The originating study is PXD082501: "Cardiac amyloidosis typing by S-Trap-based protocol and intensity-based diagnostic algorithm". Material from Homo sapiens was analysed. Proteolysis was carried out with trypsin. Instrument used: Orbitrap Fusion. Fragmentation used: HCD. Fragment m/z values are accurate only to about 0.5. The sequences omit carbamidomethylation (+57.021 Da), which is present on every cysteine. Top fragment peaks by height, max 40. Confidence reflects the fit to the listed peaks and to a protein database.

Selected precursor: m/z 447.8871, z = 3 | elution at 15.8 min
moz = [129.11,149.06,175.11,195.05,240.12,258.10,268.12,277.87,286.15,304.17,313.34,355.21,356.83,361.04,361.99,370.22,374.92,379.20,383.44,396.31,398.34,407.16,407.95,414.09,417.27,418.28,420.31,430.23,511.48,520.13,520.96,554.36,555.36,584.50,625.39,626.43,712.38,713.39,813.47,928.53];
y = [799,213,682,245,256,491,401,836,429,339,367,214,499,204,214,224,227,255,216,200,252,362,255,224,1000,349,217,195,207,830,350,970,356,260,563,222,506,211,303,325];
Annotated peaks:
a1: 129.11
y1: 175.11
a2: 258.10
b2-18: 268.12
y4(2+): 277.87
b2: 286.15
y2: 304.17
y5(2+): 313.34
y6(2+): 356.83
b3-18 or y10(3+): 396.31
y7-18(2+): 398.34
y7(2+): 407.16
b3: 414.09
y3: 417.27
y3+i: 418.28
b9(2+): 520.13
y4: 554.36
y4+i: 555.36
b10(2+) or y10-18(2+): 584.50
y5: 625.39
y5+i: 626.43
y6: 712.38
y6+i: 713.39
y7: 813.47
y8: 928.53
Putative IDs:
  [+27.9949]-KEQDTSAHLER | low
  K[+27.9949]EQDTSAHLER | very low
The peaks do not settle the modification site.